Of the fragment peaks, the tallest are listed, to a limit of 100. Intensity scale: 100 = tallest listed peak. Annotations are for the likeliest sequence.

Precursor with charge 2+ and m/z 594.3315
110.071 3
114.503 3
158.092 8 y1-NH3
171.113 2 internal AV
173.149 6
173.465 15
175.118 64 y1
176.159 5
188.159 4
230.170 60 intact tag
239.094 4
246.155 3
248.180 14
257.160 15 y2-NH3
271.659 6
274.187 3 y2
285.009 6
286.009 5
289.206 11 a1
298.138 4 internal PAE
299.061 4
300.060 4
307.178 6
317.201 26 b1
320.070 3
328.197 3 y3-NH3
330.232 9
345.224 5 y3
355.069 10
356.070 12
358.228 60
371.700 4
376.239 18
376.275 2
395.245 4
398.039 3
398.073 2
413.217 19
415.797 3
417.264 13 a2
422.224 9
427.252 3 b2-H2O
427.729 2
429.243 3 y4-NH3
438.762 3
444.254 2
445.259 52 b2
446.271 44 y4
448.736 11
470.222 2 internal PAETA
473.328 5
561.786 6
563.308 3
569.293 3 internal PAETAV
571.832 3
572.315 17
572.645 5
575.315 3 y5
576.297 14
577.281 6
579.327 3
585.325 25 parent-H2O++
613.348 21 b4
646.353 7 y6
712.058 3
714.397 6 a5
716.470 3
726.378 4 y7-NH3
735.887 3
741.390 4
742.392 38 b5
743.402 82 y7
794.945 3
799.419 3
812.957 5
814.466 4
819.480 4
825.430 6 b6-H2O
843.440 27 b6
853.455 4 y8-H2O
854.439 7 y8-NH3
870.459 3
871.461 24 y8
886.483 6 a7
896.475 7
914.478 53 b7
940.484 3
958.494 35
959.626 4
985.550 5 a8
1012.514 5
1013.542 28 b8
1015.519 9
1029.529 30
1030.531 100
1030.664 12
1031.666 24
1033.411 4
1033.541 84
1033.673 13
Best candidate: (+229.16)-SQPAETAVR, probability 0.99
Elemental formula: C47[13C]4H87N14[15N]O17
Intensity explained: 49%
Cleavages seen: 8 of 8
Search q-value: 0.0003
Protein: Uncharacterized protein (CTHT_0024420, G0S5D5)
Protein positions: 164-172
Measured neutral mass: 1186.648 Da
Residues whose order the peaks leave open: none

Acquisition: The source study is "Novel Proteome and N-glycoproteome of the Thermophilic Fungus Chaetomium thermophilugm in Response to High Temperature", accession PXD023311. Source species: Thermochaetoides thermophila. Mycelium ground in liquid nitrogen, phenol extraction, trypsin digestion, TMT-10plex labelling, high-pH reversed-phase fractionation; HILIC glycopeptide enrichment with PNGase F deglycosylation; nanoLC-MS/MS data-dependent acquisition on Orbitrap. Recorded for this sample: strain: CGMCC 3.17990; material: mycelium; medium: CCM medium; time: 3 days growth; temperature: 30, 50 and 55 °C mixed in one TMT set; fraction: 8. Proteolysis: trypsin. Mass spectrometer Q Exactive Plus, fragmentation HCD.